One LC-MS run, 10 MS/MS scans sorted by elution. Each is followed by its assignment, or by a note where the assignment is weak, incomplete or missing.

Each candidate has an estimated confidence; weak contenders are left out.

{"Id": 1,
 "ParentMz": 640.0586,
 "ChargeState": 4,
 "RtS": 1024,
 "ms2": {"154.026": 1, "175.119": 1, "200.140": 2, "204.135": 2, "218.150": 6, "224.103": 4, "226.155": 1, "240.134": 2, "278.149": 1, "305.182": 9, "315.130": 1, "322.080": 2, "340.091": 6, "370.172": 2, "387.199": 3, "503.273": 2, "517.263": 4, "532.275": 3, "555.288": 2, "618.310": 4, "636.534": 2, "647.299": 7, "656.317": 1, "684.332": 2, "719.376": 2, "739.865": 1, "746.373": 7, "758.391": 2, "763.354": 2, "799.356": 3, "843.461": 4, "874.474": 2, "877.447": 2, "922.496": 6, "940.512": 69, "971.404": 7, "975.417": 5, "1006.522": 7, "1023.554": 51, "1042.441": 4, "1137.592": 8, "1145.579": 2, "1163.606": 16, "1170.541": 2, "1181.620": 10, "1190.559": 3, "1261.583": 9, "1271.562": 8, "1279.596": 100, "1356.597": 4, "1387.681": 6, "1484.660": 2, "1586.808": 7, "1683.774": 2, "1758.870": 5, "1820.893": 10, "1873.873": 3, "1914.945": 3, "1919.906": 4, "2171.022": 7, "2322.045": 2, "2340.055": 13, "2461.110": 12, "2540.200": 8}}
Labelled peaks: none made
ID: unidentified

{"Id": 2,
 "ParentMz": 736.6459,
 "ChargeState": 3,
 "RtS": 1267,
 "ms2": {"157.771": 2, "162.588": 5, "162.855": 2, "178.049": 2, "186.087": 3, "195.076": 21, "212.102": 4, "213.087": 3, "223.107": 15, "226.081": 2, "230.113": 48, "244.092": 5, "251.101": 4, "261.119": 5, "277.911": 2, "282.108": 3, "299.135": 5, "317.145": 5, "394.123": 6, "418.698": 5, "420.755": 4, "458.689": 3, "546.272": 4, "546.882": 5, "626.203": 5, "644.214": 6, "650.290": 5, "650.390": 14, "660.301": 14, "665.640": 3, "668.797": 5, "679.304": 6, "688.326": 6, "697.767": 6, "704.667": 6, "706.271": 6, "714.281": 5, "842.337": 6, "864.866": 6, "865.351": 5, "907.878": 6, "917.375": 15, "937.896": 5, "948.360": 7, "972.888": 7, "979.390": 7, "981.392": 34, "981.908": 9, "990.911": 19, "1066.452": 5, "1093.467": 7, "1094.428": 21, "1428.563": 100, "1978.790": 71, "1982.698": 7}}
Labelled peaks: [(261.119, "y(2)+ +NQ"), (842.337, "y(7)+"), (979.390, "y(8)+ +H"), (1094.428, "y(9)+ +N[Deamidated]"), (864.866, "y(14)++"), (1978.790, "y(16)+ +SY"), (230.113, "b(2)+ +TQ"), (317.145, "b(3)+ +S"), (244.092, "y(2)-NH3+"), (937.896, "y(15)-NH3++"), (981.392, "y(16)-NH3++"), (212.102, "b(2)-H2O+"), (213.087, "b(2)-NH3+"), (299.135, "b(3)-H2O+"), (865.351, "b(14)-NH3++"), (394.123, "int YDD")]
ID: TQSYYDDLKN[Deamidated]HHENNSNQ, probability 0.85; or none of these, probability 0.15

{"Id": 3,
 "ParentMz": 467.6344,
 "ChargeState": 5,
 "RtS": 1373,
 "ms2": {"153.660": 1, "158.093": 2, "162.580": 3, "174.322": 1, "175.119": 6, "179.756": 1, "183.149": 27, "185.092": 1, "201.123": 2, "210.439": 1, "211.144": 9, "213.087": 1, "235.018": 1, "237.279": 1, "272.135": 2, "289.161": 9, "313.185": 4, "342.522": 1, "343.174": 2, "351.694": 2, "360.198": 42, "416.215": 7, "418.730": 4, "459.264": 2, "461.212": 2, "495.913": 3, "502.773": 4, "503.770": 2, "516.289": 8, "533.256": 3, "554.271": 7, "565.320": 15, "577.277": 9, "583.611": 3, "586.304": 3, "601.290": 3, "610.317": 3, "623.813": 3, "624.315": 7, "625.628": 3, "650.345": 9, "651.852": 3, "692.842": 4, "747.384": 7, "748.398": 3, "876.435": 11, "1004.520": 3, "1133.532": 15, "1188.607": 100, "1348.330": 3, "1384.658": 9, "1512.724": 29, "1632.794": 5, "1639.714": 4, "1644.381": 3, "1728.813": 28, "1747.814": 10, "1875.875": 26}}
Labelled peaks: [(175.119, "y(1)+ +R"), (289.161, "y(2)+ +N"), (360.198, "y(3)+ +A"), (459.264, "y(4)+ +V"), (516.289, "y(5)+ +G"), (565.320, "b(5)+"), (351.694, "b(6)++ +H"), (416.215, "b(7)++ +E"), (624.315, "b(11)++"), (1384.658, "b(12)+ +H"), (692.842, "b(12)++"), (554.271, "b(14)+++ +EF"), (1747.814, "b(15)+ +S"), (1875.875, "b(17)+ +AG"), (158.093, "y(1)-NH3+"), (272.135, "y(2)-NH3+"), (343.174, "y(3)-NH3+")]
ID: RLTGHHETSN[Deamidated]IHEFSAGVANR, probability 0.65; or RLTGHHETSNIHEFSAGVANR isolated at M+1, probability 0.15; or none of these, probability 0.20
Deamidation and a 13C precursor both add about 1 Da.

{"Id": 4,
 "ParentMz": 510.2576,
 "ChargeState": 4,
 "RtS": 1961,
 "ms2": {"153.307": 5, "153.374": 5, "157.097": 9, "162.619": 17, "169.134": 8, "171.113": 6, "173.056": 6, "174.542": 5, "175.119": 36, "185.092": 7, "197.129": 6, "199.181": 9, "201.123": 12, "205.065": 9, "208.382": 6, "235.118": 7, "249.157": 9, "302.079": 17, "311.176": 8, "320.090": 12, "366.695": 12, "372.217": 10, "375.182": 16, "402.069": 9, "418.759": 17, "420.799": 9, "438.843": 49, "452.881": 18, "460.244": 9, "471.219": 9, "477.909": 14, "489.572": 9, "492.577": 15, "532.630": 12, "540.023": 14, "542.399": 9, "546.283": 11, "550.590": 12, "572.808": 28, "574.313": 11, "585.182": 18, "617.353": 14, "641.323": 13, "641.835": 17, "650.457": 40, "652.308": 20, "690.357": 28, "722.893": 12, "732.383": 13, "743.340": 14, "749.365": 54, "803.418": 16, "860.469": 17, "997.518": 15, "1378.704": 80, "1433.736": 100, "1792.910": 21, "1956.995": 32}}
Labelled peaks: [(175.119, "y(1)+ +R"), (617.353, "y(4)+ +WQK"), (732.383, "y(5)+ +D"), (366.695, "y(5)++"), (860.469, "y(6)+ +K"), (997.518, "y(7)+ +H"), (572.808, "y(8)++ +F"), (641.323, "y(9)++ +H"), (1378.704, "y(10)+ +P"), (460.244, "y(10)+++"), (803.418, "y(12)++ +LN"), (173.056, "b(2)+ +N[Deamidated]G"), (320.090, "b(3)+ +M[Oxidation]"), (302.079, "b(3)-H2O+")]
ID: N[Deamidated]GM[Oxidation]ILNPHFHKDWQKR, probability 0.90

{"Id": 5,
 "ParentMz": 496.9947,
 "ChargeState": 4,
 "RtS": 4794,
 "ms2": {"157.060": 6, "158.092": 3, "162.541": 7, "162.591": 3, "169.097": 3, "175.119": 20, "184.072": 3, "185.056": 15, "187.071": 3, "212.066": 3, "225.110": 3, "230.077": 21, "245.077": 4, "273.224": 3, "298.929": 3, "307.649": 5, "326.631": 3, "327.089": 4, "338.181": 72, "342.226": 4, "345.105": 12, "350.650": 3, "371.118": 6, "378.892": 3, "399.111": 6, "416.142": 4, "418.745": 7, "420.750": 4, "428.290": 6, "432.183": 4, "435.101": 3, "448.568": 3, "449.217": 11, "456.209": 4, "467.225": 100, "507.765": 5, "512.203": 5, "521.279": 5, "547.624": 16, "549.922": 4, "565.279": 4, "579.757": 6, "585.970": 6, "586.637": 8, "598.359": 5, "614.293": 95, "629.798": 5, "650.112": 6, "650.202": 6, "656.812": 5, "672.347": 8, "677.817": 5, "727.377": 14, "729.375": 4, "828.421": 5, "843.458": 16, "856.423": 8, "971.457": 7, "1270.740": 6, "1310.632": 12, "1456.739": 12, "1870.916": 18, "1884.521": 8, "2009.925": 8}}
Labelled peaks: [(175.119, "y(1)+ +R"), (338.181, "y(2)+ +Y"), (467.225, "y(3)+ +E"), (614.293, "y(4)+ +F"), (307.649, "y(4)++"), (727.377, "y(5)+ +L"), (856.423, "y(6)+ +E"), (971.457, "y(7)+ +D"), (1456.739, "y(11)+"), (547.624, "y(13)+++ +AL"), (585.970, "y(14)+++ +D"), (1870.916, "y(15)+ +N[Deamidated]"), (230.077, "b(2)+ +NN[Deamidated]"), (345.105, "b(3)+ +D"), (416.142, "b(4)+ +A"), (507.765, "b(9)++"), (565.279, "b(10)++ +D"), (629.798, "b(11)++ +E"), (158.092, "y(1)-NH3+"), (449.217, "y(3)-H2O+"), (225.110, "y(3)-H2O++"), (1310.632, "y(10)-H2O+"), (212.066, "b(2)-H2O+"), (327.089, "b(3)-H2O+"), (399.111, "b(4)-NH3+"), (512.203, "b(5)-NH3+"), (187.071, "int DA"), (245.077, "int DE")]
ID: NN[Deamidated]DALKQTKDELFEYR, probability 0.50; or N[Deamidated]NDALKQTKDELFEYR, probability 0.45
The site of the modification is ambiguous.

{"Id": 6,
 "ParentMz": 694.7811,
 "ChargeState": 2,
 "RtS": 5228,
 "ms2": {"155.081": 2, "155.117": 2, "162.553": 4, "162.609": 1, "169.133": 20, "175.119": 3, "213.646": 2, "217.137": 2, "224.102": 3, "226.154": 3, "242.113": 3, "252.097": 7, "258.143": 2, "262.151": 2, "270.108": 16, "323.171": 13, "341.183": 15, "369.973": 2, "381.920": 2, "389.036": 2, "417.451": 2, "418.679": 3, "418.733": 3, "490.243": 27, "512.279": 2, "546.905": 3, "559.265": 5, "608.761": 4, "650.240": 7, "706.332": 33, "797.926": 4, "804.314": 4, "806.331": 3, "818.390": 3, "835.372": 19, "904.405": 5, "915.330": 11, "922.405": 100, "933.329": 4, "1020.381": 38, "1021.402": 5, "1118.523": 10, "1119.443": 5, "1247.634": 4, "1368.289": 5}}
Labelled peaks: [(175.119, "y(1)+ +R"), (262.151, "y(2)+ +S"), (490.243, "y(4)+ +PM"), (804.314, "y(6)+ +FS[Phospho]"), (1020.381, "y(8)+ +SE"), (1119.443, "y(9)+ +V"), (608.761, "y(10)++ +P"), (270.108, "b(3)+ +DGP"), (559.265, "y(5)-H3PO4+"), (706.332, "y(6)-H3PO4+"), (835.372, "y(7)-H3PO4+"), (915.330, "y(7)-H2O+"), (922.405, "y(8)-H3PO4+"), (1118.523, "y(10)-H3PO4+"), (252.097, "b(3)-H2O+"), (242.113, "a(3)+"), (155.081, "int GP"), (341.183, "int GPVS")]
ID: DGPVSEFS[Phospho]PMSR, probability 0.99

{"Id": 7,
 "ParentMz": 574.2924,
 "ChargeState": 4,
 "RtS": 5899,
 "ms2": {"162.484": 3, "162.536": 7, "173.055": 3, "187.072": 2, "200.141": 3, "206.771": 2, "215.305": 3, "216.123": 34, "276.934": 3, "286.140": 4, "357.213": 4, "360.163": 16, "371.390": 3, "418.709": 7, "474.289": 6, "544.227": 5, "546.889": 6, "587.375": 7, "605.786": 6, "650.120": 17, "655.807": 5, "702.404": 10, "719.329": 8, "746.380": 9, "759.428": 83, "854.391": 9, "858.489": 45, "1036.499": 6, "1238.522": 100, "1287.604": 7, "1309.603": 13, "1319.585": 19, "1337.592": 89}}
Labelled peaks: [(474.289, "y(4)+"), (587.375, "y(5)+ +L"), (702.404, "y(6)+ +D"), (759.428, "y(7)+ +G"), (858.489, "y(8)+ +V"), (173.055, "b(2)+ +DG"), (1238.522, "b(11)+"), (1337.592, "b(12)+ +V"), (854.391, "b(16)++"), (357.213, "y(3)-H2O+"), (1319.585, "b(12)-H2O+"), (1309.603, "a(12)+"), (187.072, "int GE"), (286.140, "int GDL")]
ID: DGEKNHIN[Deamidated]AEEVVVGDLVEVK, probability 0.60; or DGEKN[Deamidated]HINAEEVVVGDLVEVK, probability 0.20; or none of these, probability 0.20
The site of the modification is ambiguous.

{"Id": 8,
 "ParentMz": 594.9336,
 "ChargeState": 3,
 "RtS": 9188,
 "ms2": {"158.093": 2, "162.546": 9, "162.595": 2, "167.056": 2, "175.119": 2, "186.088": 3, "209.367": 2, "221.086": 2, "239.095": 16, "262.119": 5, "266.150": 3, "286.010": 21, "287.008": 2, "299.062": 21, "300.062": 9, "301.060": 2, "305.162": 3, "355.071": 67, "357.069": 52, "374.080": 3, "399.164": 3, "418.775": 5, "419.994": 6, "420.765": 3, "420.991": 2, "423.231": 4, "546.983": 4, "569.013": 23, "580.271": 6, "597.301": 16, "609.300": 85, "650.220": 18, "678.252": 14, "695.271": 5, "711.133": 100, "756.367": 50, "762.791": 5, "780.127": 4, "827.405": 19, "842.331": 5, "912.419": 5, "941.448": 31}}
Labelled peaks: [(175.119, "y(1)+ +R"), (423.231, "y(3)+ +TF"), (609.300, "y(5)+ +GE"), (756.367, "y(6)+ +F"), (827.405, "y(7)+ +A"), (941.448, "y(8)+ +N"), (580.271, "y(10)++ +AF"), (695.271, "b(6)+"), (842.331, "b(7)+ +F"), (158.093, "y(1)-NH3+"), (305.162, "y(2)-NH3+"), (597.301, "b(6)-H3PO4+"), (678.252, "b(6)-NH3+")]
ID: QS[Phospho]LTNAFNAFGETFR, probability 0.60; or QSLT[Phospho]NAFNAFGETFR, probability 0.35
The site of the modification is ambiguous.

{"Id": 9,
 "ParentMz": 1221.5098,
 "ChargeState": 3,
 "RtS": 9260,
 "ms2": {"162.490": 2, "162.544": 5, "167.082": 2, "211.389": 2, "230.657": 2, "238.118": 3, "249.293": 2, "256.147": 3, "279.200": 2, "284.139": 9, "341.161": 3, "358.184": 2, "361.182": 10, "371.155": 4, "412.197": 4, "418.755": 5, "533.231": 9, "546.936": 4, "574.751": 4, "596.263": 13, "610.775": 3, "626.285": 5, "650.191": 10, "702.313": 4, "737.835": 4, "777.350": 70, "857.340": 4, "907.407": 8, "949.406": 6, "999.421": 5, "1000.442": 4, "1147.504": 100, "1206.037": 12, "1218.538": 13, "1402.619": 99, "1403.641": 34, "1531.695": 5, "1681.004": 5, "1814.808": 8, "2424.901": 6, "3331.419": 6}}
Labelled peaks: [(361.182, "y(3)+ +EGR"), (533.231, "y(5)+ +GD"), (777.350, "y(7)+ +PF"), (949.406, "y(9)+ +GD"), (1147.504, "y(11)+ +PT"), (1218.538, "y(12)+ +A"), (1402.619, "y(14)+ +PS"), (907.407, "y(18)++"), (857.340, "b(8)+"), (999.421, "b(10)+ +AA"), (284.139, "int PW"), (341.161, "int PWG"), (371.155, "int PTGD"), (412.197, "int PWGA"), (596.263, "int PPTAND")]
ID: ADNDPWGTAASS[Phospho]PPTANDPWGAPSAPTGDPFGDEGR isolated at M+1, probability 0.70; or ADNDPWGTAAS[Phospho]SPPTANDPWGAPSAPTGDPFGDEGR isolated at M+1, probability 0.10; or ADNDPWGTAASSPPT[Phospho]ANDPWGAPSAPTGDPFGDEGR isolated at M+1, probability 0.05
The site of the modification is ambiguous.

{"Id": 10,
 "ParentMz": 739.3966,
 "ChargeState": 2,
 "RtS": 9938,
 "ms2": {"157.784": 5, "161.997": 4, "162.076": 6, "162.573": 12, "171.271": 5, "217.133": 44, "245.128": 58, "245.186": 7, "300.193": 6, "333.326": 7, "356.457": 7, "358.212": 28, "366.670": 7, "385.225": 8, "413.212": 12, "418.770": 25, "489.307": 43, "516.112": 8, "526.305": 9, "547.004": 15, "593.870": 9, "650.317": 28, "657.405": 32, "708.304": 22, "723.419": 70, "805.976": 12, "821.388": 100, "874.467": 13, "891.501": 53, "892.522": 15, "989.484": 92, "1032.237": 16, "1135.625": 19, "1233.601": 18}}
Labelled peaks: [(245.186, "y(2)+ +LL"), (489.307, "y(4)+ +PF"), (657.405, "y(6)+ +PA"), (708.304, "b(7)+"), (821.388, "b(8)+ +L"), (989.484, "b(10)+ +PA"), (1233.601, "b(12)+ +PF"), (723.419, "b(8)-H3PO4+"), (891.501, "b(10)-H3PO4+"), (1135.625, "b(12)-H3PO4+"), (217.133, "int PF-CO"), (245.128, "int PF"), (358.212, "int PFL"), (526.305, "int PAPFL")]
ID: KAS[Phospho]GGNLLPAPFLL, probability 0.70; or none of these, probability 0.30

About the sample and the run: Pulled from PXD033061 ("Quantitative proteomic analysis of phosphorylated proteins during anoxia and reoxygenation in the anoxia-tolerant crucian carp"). The sample derives from Carassius carassius. Sample conditions: material: brain; extract: phosphopeptides (TiO2 enrichment). For digestion, trypsin was used. The spectra were recorded on Q Exactive.